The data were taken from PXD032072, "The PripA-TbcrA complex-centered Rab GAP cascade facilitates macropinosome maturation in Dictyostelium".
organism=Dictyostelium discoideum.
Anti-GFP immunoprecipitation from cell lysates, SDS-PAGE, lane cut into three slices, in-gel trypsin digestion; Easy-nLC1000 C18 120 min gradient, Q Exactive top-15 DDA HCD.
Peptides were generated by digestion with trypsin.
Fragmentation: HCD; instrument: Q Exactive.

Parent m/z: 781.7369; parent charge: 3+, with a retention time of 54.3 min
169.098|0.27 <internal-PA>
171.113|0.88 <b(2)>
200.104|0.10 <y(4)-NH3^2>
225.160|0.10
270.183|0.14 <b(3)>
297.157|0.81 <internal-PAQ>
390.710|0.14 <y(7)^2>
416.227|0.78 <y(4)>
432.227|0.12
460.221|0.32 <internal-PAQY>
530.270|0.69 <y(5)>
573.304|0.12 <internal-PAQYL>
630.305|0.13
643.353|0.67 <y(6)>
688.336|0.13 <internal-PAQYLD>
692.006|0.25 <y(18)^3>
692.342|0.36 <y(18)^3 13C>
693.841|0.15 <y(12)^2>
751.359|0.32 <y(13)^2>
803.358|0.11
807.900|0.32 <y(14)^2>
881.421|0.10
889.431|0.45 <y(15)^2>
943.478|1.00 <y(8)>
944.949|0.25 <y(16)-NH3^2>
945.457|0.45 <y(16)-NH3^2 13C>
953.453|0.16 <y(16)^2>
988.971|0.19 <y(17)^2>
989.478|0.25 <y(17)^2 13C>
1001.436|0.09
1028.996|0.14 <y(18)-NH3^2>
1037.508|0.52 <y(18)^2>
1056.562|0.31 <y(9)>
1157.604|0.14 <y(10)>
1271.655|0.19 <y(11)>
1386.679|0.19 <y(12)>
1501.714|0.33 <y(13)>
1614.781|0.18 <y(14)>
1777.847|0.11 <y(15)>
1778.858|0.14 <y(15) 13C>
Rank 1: AVVPAQYLDDNTIYHLNPSGR - high, 99%
Modifications: none | Molecular formula: C104H159N29O33 | Matched intensity: 95% | Backbone bonds with an ion: 16 of 20 | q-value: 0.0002 | Protein match: S-adenosylmethionine synthase (metK, Q54F07) | Location: 216-236 | Species: Dictyostelium discoideum